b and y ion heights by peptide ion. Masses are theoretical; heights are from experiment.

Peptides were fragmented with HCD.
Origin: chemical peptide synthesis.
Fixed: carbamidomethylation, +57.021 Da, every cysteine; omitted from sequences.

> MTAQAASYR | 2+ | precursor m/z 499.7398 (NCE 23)
175.119: 60 <y1>
233.095: 475 <b2>
304.133: 82 <b3>
338.182: 64 <y2>
348.177: 81 <y6^2>
383.696: 205 <y7^2>
425.214: 255 <y3>
432.191: 194 <b4>
434.220: 144 <y8^2>
496.251: 606 <y4>
503.228: 153 <b5>
567.289: 783 <y5>
574.265: 47 <b6>
661.297: 22 <b7>
695.347: 492 <y6>
766.384: 1000 <y7>
867.432: 309 <y8>

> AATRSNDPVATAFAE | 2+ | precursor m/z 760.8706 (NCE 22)
143.081: 5 <b2>
148.060: 133 <y1>
219.098: 429 <y2>
244.129: 13 <b3>
366.166: 573 <y3>
400.230: 33 <b4>
407.196: 18 <b8^2>
437.203: 259 <y4>
456.730: 84 <b9^2>
487.262: 9 <b5>
492.249: 178 <b10^2>
538.251: 256 <y5>
542.773: 473 <b11^2>
578.291: 1000 <b12^2>
601.305: 87 <b6>
609.288: 177 <y6>
651.826: 923 <b13^2>
687.344: 608 <b14^2>
689.833: 8 <y13^2>
708.356: 6 <y7>
716.332: 278 <b7>
805.409: 104 <y8>
813.385: 11 <b8>
912.453: 301 <b9>
920.436: 13 <y9>
983.490: 366 <b10>
1084.538: 263 <b11>
1155.575: 531 <b12>
1302.644: 181 <b13>
1373.681: 11 <b14>

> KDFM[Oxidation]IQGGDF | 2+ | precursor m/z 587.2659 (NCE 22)
166.086: 738 <y1>
244.129: 33 <b2>
281.113: 390 <y2>
326.162: 5 <b5^2>
338.135: 50 <y3>
390.191: 40 <b6^2>
391.198: 62 <b3>
395.156: 391 <y4>
418.702: 46 <b7^2>
447.213: 29 <b8^2>
504.726: 190 <b9^2>
523.215: 378 <y5>
538.233: 194 <b4>
636.299: 159 <y6>
651.317: 546 <b5>
779.376: 752 <b6>
783.334: 39 <y7>
836.397: 141 <b7>
893.419: 288 <b8>
930.403: 22 <y8>
1008.445: 1000 <b9>

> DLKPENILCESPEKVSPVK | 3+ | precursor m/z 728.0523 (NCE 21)
147.113: 65 <y1>
229.118: 32 <b2>
329.218: 18 <y6^2>
343.234: 41 <y3>
357.213: 68 <b3>
405.721: 19 <b7^2>
430.266: 30 <y4>
442.266: 40 <y8^2>
462.263: 18 <b8^2>
485.782: 112 <y9^2>
529.334: 14 <y5>
542.279: 16 <b9^2>
550.303: 21 <y10^2>
583.309: 13 <b5>
606.800: 15 <b10^2>
630.319: 42 <y11^2>
650.316: 23 <b11^2>
686.861: 31 <y12^2>
697.352: 28 <b6>
800.424: 15 <y14^2>
810.436: 47 <b7>
864.945: 14 <y15^2>
876.945: 32 <b15^2>
883.525: 75 <y8>
913.472: 1000 <y16^2>
920.461: 29 <b16^2>
923.520: 27 <b8>
970.557: 26 <y9>
1018.522: 55 <b18^2>
1099.599: 21 <y10>
1212.593: 28 <b10>
1259.630: 27 <y11>
1299.625: 10 <b11>

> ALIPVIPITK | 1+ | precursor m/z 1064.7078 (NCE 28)
248.160: 105 <y2>
298.213: 99 <b3>
395.265: 57 <b4>
458.297: 1000 <y4>
494.334: 406 <b5>
571.381: 126 <y5>
607.418: 200 <b6>
704.471: 33 <b7>
767.503: 436 <y7>
880.587: 49 <y8>

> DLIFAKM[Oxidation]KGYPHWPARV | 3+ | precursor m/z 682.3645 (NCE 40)
118.086: 98 <y1>
229.118: 971 <b2>
274.187: 51 <y2>
342.202: 237 <b3>
345.224: 36 <y3>
383.211: 104 <y6^2>
431.738: 66 <y7^2>
442.277: 1000 <y4>
489.271: 34 <b4>
560.308: 128 <b5>
605.828: 67 <y10^2>
628.357: 566 <y5>
765.415: 206 <y6>
852.446: 66 <y14^2>
862.468: 599 <y7>
1025.532: 66 <y8>
1082.553: 238 <y9>
1210.648: 96 <y10>

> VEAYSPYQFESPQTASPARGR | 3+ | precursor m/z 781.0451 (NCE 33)
175.119: 35 <y1>
229.118: 704 <b2>
232.140: 39 <y2>
278.669: 4 <y5^2>
300.155: 379 <b3>
322.185: 11 <y6^2>
357.704: 6 <y7^2>
408.228: 10 <y8^2>
463.219: 18 <b4>
520.783: 67 <y10^2>
550.251: 17 <b5>
556.331: 27 <y5>
564.299: 186 <y11^2>
628.821: 106 <y12^2>
643.363: 19 <y6>
702.355: 252 <y13^2>
714.401: 15 <y7>
766.384: 191 <y14^2>
815.448: 11 <y8>
847.916: 157 <y15^2>
896.442: 1000 <y16^2>
939.958: 562 <y17^2>
1021.490: 238 <y18^2>
1040.560: 32 <y10>
1057.009: 413 <y19^2>
1121.530: 85 <y20^2>
1127.592: 39 <y11>
1256.634: 8 <y12>
1403.703: 7 <y13>